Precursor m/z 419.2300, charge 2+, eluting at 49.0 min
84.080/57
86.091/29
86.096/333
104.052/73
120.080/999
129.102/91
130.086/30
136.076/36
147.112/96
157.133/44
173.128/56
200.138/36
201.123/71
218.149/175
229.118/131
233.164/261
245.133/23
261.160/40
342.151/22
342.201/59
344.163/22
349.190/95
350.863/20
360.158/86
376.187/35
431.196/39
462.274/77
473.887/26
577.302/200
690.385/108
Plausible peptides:
1) FLDLMAK | 0.99
Mods: none
Molecular formula: C39H64N8O10S
Precursor mass error: -1.4 ppm
Observed mass: 836.445 Da
Ions assigned: y1 (147.112), y2 (218.149), y3 (349.190), y4 (462.274), y5 (577.302), y6 (690.385), b2 (261.160), b3 (376.187), y1-H2O (129.102), y1-NH3 (130.086), y2-H2O (200.138), y2-NH3 (201.123), a2 (233.164), internal LD (229.118), internal LM (245.133), internal LDL (342.201), internal DLM (360.158), internal DLMA (431.196), immonium K-NH3 (84.080), immonium L/I (86.096), immonium M (104.052), immonium F (120.080)

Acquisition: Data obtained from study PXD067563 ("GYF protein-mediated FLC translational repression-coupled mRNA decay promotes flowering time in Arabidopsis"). The sample was obtained from Arabidopsis thaliana. Sample details: material: seedlings; time: 1 week old; genotype: wild type; treatment: GFP-Trap pull-down; extract: GFP-Trap immunoprecipitate, on-bead digest. Enzyme: trypsin. Note that the data were acquired on Orbitrap Eclipse with HCD fragmentation.